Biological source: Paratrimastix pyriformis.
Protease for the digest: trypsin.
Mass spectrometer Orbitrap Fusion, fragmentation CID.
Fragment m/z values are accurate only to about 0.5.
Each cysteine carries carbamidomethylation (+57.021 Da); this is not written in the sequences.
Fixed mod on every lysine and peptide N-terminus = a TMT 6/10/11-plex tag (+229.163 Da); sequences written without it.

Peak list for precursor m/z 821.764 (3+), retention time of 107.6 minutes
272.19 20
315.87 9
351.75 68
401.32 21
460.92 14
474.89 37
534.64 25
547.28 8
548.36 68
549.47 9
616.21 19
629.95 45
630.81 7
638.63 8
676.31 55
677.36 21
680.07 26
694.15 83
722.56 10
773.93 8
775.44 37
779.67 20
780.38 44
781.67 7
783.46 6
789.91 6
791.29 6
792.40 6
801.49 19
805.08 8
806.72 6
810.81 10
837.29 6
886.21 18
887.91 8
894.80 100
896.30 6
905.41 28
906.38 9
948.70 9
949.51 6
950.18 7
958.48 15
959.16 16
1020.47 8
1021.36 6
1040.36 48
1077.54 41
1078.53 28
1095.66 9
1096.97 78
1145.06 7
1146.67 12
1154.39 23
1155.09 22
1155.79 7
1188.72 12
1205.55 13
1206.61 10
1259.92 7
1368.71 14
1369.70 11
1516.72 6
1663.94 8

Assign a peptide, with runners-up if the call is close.
1. KDVFFYQGDNDQYIPR [high, 99%]

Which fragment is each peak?
272.19 y2
548.36 y4
676.31 y5
791.29 y6
905.41 y7
1020.47 y8
1077.54 y9
1205.55 y10
351.75 b2²⁺
801.49 b3
401.32 b3²⁺
948.70 b4
474.89 b4²⁺
1095.66 b5
629.95 b6²⁺
694.15 b7²⁺
722.56 b8²⁺
780.38 b9²⁺
894.80 b11²⁺
958.48 b12²⁺
1040.36 b13²⁺
1096.97 b14²⁺
1145.06 b15²⁺
783.46 b3-H2O
1368.71 y11 or b7-H2O
549.47 y4 13C
677.36 y5 13C
906.38 y7 13C
1021.36 y8 13C
1078.53 y9 13C
1206.61 y10 13C

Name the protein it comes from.
Tubulin gamma chain (PAPYR_7514, A0ABQ8UFI4), residues 48 to 63.

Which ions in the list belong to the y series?
y2, y4, y5, y6, y7, y8, y9 and y10.

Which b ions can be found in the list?
b2, b3, b4, b5, b6, b7, b8, b9, b11, b12, b13, b14 and b15.